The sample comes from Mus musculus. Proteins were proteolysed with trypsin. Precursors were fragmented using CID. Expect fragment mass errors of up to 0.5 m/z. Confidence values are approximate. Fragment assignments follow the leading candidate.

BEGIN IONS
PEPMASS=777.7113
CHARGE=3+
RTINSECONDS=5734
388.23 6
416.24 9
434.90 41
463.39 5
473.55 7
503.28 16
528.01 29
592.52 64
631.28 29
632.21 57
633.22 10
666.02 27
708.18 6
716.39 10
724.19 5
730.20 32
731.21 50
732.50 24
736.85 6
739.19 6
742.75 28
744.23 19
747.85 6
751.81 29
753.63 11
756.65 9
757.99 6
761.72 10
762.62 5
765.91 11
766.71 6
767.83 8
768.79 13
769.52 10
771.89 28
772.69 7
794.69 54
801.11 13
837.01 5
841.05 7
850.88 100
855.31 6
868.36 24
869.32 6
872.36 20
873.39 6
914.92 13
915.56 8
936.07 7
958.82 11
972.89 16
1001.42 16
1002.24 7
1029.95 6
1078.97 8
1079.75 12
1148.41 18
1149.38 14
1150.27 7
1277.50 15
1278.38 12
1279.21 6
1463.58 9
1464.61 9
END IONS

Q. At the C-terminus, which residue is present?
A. Arginine (R).

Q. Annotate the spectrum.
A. 631.28 [y5]; 744.23 [y6 +I]; 872.36 [y7 +Q]; 1001.42 [y8 +E]; 1148.41 [y9 +F]; 1277.50 [y10 +E]; 1463.58 [y11 +W]; 732.50 [y11^2]; 801.11 [y12^2 +H]; 958.82 [y15^2 +SEV]; 416.24 [b2 +(+229.16)-AD]; 632.21 [b4 +SE]; 731.21 [b5 +V]; 868.36 [b6 +H]; 434.90 [b6^2]; 528.01 [b7^2 +W]; 592.52 [b8^2 +E]; 666.02 [b9^2 +F]; 730.20 [b10^2 +E]; 794.69 [b11^2 +Q]; 972.89 [b14^2 +IQD]; 1078.97 [b16^2 +NV]; 855.31 [y7-17]; 503.28 [b3 or y4]; 850.88 [b12^2 or y13^2]; 914.92 [y14^2 or b13^2]; 771.89 [parent-18^3]; 633.22 [b4+i]; 869.32 [b6+i]; 873.39 [y7+i]; 1002.24 [y8+i]; 1149.38 [y9+i]; 1278.38 [y10+i]; 1464.61 [y11+i]

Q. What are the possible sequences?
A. (+229.16)-ADSEVHWEFEQIQDNVR
Estimated probability: 99%